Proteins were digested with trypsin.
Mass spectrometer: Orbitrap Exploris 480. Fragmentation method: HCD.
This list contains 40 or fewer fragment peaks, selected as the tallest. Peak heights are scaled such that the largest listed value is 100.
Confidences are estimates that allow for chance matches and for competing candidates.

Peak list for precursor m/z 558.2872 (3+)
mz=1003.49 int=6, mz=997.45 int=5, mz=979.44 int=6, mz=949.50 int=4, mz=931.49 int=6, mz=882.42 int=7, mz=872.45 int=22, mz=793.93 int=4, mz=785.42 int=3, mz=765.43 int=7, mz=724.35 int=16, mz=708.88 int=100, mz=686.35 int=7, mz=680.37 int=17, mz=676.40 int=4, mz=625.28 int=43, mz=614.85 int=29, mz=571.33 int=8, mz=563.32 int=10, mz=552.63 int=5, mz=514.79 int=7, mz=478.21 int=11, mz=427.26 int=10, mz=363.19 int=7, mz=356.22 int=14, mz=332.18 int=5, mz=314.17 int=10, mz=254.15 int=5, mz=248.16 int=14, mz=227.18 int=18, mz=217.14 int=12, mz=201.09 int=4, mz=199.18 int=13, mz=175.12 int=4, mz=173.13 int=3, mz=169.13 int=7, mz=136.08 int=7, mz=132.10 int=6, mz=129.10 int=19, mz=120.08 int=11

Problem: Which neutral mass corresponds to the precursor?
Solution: 1671.840 Da, i.e. (m/z − 1.00728) × 3.

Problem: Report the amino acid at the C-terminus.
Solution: Lysine (K).

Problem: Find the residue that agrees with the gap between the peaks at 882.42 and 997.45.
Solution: The spacing comes out at 115.03. That corresponds to aspartate (D), residue mass 115.03.

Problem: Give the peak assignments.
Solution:
248.16,y2
363.19,y3
478.21,y4
625.28,y5
724.35,y6
882.42,y8
997.45,y9
563.32,b5
676.40,b6
949.50,b9
129.10,y1-H2O
979.44,y9-H2O
931.49,b9-H2O
120.08,Imm-F
136.08,Imm-Y

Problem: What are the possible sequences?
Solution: YKGTLLDGTVFDDTK
Match probability: 0.99
Further peaks fit a co-eluting peptide: IMSVASAFYK (2+), giving y6 686.35, y7 785.42, y8 872.45, y9 1003.49